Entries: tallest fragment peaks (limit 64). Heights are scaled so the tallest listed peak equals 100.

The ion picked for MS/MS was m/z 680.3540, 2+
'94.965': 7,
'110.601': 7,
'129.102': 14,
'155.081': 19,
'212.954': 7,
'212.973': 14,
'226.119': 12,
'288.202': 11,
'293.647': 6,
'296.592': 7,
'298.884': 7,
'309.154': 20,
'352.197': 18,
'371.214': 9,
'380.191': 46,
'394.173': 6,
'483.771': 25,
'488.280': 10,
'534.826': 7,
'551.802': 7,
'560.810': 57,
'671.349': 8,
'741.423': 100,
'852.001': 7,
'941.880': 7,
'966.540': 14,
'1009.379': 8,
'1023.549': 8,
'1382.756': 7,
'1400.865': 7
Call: (-17.03)-QQPGPGAPGVAELR 90%
PTMs: cyclisation to pyroglutamate on the N-terminus
Elemental formula: C59H94N18O19
Theoretical neutral mass: 1358.6943 Da
Mass error: -0.6 ppm
Matched intensity: 73%
Backbone bonds with an ion: 6 of 13
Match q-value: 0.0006
Protein match: Dual specificity phosphatase 28 (DUSP28, A0AAA9SJS6)
Organism: Bos taurus
Precursor neutral mass: 1358.693 Da
Order not shown by the fragments: Q1-Q2, P5-A7, P8-V10, A11-E12, L13-R14
Fragment ions:
741.42 y7
560.81 y12++
380.19 int QPGP
483.77 y10++
309.15 a3
155.08 int PG
966.54 y10
226.12 int QP
288.20 y2
488.28 y4
371.21 y7++
1023.55 y11
671.35 precursor-H2O++
551.80 y12-H2O++
394.17 b4

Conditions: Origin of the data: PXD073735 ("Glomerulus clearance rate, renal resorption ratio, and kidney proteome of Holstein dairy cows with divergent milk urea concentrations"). Species sampled: Bos taurus. Experimental condition: strain: German Holstein; material: kidney cortex and medulla; medium: total mixed ration, 15% crude protein. The protease here was trypsin. The instrument in this experiment was Q Exactive HF.